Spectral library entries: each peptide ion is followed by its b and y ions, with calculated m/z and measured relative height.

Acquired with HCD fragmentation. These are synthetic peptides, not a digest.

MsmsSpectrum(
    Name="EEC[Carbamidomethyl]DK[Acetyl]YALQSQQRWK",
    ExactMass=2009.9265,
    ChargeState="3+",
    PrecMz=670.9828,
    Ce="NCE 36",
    data=[(147.113,11.0,"y1"),(259.092,10.0,"b2"),(333.192,11.0,"y2"),(373.209,2.0,"y5 2+"),(416.725,12.0,"y6 2+"),(480.754,18.0,"y7 2+"),(489.293,16.0,"y3"),(537.296,29.0,"y8 2+"),(572.815,41.0,"y9 2+"),(617.352,23.0,"y4"),(654.346,50.0,"y10 2+"),(739.399,21.0,"y11 2+"),(745.410,27.0,"y5"),(796.913,17.0,"y12 2+"),(832.442,100.0,"y6"),(876.928,11.0,"y13 2+"),(960.501,74.0,"y7"),(1073.585,44.0,"y8"),(1144.622,46.0,"y9"),(1307.686,19.0,"y10")]
)

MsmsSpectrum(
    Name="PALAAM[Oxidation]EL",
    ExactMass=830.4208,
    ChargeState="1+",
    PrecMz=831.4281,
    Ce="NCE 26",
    data=[(282.181,35.0,"b3"),(353.218,63.0,"b4"),(408.180,28.0,"y3"),(424.255,56.0,"b5"),(479.217,20.0,"y4"),(550.254,20.0,"y5"),(571.291,49.0,"b6"),(663.338,26.0,"y6"),(700.333,100.0,"b7")]
)

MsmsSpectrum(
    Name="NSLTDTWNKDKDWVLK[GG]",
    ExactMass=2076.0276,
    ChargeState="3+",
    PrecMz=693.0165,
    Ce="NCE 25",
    data=[(202.082,40.0,"b2"),(261.156,82.0,"y1"),(315.166,20.0,"b3"),(374.240,41.0,"y2"),(416.214,6.0,"b4"),(473.308,6.0,"y3"),(509.272,4.0,"y7 2+"),(630.341,6.0,"y9 2+"),(659.388,5.0,"y4"),(773.904,12.0,"y11 2+"),(774.414,15.0,"y5"),(831.418,23.0,"y12 2+"),(852.405,24.0,"b14 2+"),(881.942,100.0,"y13 2+"),(908.947,20.0,"b15 2+"),(938.484,84.0,"y14 2+"),(982.000,41.0,"y15 2+")]
)

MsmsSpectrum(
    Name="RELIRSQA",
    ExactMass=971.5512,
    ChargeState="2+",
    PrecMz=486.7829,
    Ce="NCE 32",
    data=[(286.151,20.0,"b2"),(334.714,80.0,"b5 2+"),(378.230,40.0,"b6 2+"),(399.235,40.0,"b3"),(442.259,60.0,"b7 2+"),(512.319,100.0,"b4"),(574.331,40.0,"y5"),(687.415,80.0,"y6"),(816.457,100.0,"y7")]
)

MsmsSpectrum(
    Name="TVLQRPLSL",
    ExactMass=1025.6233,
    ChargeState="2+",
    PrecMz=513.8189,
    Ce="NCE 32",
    data=[(132.102,5.0,"y1"),(201.123,30.0,"b2"),(219.134,7.0,"y2"),(314.207,2.0,"b3"),(348.214,2.0,"b6 2+"),(413.761,2.0,"y7 2+"),(429.271,5.0,"y4"),(585.372,13.0,"y5"),(598.367,4.0,"b5"),(695.420,8.0,"b6"),(713.430,34.0,"y6"),(808.504,5.0,"b7"),(826.515,100.0,"y7"),(895.536,2.0,"b8"),(925.583,3.0,"y8")]
)

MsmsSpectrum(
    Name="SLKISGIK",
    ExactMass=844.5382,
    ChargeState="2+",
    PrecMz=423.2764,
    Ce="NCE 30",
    data=[(147.113,34.0,"y1"),(201.123,20.0,"b2"),(260.197,3.0,"y2"),(317.218,7.0,"y3"),(323.218,32.0,"y6 2+"),(329.218,4.0,"b3"),(379.760,14.0,"y7 2+"),(404.250,31.0,"y4"),(442.302,7.0,"b4"),(517.334,58.0,"y5"),(529.334,2.0,"b5"),(586.356,14.0,"b6"),(645.429,100.0,"y6"),(699.440,7.0,"b7"),(758.513,3.0,"y7")]
)

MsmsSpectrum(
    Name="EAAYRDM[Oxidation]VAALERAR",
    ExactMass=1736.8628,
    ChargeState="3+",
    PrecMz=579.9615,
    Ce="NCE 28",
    data=[(175.119,9.0,"y1"),(201.087,5.0,"b2"),(201.632,18.0,"y3 2+"),(246.156,2.0,"y2"),(272.124,2.0,"b3"),(322.696,2.0,"y5 2+"),(358.214,3.0,"y6 2+"),(393.733,5.0,"y7 2+"),(402.257,1.0,"y3"),(427.179,1.0,"b7 2+"),(443.267,3.0,"y8 2+"),(476.713,4.0,"b8 2+"),(512.232,3.0,"b9 2+"),(516.785,15.0,"y9 2+"),(531.300,4.0,"y4"),(574.298,100.0,"y10 2+"),(591.289,2.0,"b5"),(706.315,11.0,"b6"),(715.421,5.0,"y6"),(733.880,3.0,"y12 2+"),(746.864,2.0,"b13 2+"),(782.383,7.0,"b14 2+"),(786.458,2.0,"y7"),(853.351,2.0,"b7"),(952.419,2.0,"b8"),(1336.620,2.0,"b12")]
)

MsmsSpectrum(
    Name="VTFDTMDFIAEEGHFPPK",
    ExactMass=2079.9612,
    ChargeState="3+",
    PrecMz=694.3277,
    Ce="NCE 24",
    data=[(201.123,33.0,"b2"),(244.166,2.0,"y2"),(341.218,17.0,"y3"),(463.219,2.0,"b4"),(488.287,3.0,"y4"),(506.248,2.0,"y9 2+"),(562.790,1.0,"y10 2+"),(636.325,2.0,"y11 2+"),(682.367,4.0,"y6"),(759.358,9.0,"y13 2+"),(809.882,23.0,"y14 2+"),(811.410,4.0,"y7"),(867.396,35.0,"y15 2+"),(870.882,1.0,"b15 2+"),(940.452,7.0,"y8"),(940.930,100.0,"y16 2+"),(957.402,2.0,"b8"),(991.454,31.0,"y17 2+"),(1011.489,16.0,"y9"),(1124.573,5.0,"y10"),(1271.642,3.0,"y11"),(1386.669,3.0,"y12"),(1517.709,1.0,"y13")]
)

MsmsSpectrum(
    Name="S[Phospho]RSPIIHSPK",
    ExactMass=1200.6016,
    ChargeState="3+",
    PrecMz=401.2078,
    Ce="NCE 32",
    data=[(147.113,37.0,"y1"),(234.632,52.0,"y4 2+"),(244.166,75.0,"y2"),(254.599,2.0,"b4 2+"),(291.174,21.0,"y5 2+"),(324.107,3.0,"b2"),(331.198,100.0,"y3"),(396.242,5.0,"y7 2+"),(411.139,49.0,"b3"),(436.213,2.0,"b7 2+"),(439.758,3.0,"y8 2+"),(468.257,83.0,"y4"),(508.192,7.0,"b4"),(581.341,57.0,"y5"),(621.276,35.0,"b5"),(694.425,6.0,"y6"),(734.360,9.0,"b6")]
)

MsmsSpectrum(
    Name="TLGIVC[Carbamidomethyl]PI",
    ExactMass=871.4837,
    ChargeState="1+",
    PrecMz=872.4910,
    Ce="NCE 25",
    data=[(215.139,3.0,"b2"),(229.155,39.0,"y2"),(272.160,12.0,"b3"),(385.245,23.0,"b4"),(389.185,100.0,"y3"),(484.313,23.0,"b5"),(488.254,10.0,"y4"),(644.344,47.0,"b6"),(658.359,7.0,"y6"),(741.396,4.0,"b7")]
)